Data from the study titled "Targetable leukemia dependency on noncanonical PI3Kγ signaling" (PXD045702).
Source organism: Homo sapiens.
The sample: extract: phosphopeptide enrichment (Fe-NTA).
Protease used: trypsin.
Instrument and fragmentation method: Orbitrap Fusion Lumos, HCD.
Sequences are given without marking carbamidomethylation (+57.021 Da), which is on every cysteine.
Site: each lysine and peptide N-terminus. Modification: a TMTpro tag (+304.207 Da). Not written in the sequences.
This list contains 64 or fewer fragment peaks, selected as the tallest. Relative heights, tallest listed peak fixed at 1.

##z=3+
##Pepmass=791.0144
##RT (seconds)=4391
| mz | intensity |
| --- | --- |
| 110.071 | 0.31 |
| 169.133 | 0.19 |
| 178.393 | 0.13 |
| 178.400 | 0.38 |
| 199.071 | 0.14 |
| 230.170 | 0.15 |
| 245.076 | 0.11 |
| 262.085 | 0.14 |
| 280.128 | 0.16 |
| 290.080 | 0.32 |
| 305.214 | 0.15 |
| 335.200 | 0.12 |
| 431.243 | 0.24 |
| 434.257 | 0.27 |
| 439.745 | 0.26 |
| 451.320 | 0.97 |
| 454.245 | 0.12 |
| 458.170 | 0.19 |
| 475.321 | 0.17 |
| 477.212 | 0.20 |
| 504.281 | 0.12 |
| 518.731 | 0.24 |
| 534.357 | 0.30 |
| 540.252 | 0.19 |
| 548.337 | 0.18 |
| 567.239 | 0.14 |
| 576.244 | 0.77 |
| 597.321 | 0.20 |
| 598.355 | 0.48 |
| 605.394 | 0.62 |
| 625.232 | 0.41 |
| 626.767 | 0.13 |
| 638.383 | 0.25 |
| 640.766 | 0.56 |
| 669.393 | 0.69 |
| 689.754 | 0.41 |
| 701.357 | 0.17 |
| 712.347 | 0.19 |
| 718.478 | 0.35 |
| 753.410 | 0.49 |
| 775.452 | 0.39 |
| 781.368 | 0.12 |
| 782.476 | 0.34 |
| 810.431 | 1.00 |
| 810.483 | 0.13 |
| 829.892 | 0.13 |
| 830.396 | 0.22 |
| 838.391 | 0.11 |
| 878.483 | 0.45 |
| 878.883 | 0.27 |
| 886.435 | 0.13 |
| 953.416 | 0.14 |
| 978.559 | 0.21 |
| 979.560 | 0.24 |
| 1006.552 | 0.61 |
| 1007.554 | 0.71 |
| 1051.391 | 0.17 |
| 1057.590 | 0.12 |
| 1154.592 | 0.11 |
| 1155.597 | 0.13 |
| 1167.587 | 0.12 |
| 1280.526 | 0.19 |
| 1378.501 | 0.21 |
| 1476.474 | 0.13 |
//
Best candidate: EYDS[+79.9663]GDT[+79.9663]DEIIAM[+15.9949]K
Probability correct: 99%
Not ruled out: none
Modifications: phosphorylation on S4, phosphorylation on T7 and oxidation on M13
Precursor mass error: -1.0 ppm
Bond coverage: 9 of 13
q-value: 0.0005
Observed mass: 2370.021 Da
Residues the ladder does not order: S4-D6, T7-E9
Peak assignments: {"cleaved tag": 305.214, "y3^2": 335.200, "b1": 434.257, "y1": 451.320, "y2-CH4SO": 534.357, "b2": 597.321, "y2": 598.355, "y3-CH4SO": 605.394, "y3": 669.393, "b3": 712.347, "y4-CH4SO": 718.478, "b4-H3PO4": 781.368, "y4": 782.476, "b5-H3PO4": 838.391, "b6-H3PO4": 953.416, "b6": 1051.391, "b9-H3PO4": 1378.501, "b9": 1476.474}